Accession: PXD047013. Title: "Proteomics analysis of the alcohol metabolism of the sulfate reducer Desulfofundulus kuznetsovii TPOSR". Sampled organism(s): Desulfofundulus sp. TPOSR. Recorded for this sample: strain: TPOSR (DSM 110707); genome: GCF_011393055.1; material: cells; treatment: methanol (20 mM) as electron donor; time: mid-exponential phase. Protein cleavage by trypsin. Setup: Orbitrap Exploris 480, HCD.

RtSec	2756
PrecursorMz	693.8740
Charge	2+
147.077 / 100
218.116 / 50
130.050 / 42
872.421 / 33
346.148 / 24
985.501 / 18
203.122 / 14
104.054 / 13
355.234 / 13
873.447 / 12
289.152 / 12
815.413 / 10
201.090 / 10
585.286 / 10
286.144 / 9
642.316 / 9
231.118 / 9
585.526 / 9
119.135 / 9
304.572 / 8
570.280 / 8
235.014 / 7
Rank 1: MVDIGEAVGIIAAQ (very high, 99%)
Formula: C60H103N15O20S
Calculated monoisotopic mass: 1385.7225 Da
Bond coverage: 8 of 13
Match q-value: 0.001
Precursor neutral mass: 1385.733 Da
Stretches of unproven order: M1-V2, I4-V8
Peak assignments: 147.077 (y1) | 218.116 (y2) | 289.152 (y3) | 231.118 (b2) | 346.148 (b3) | 815.413 (b8) | 872.421 (b9) | 985.501 (b10) | 130.050 (y1-NH3) | 201.090 (y2-NH3) | 203.122 (a2) | 286.144 (internal DIG) | 355.234 (internal GIIA) | 104.054 (Imm-M)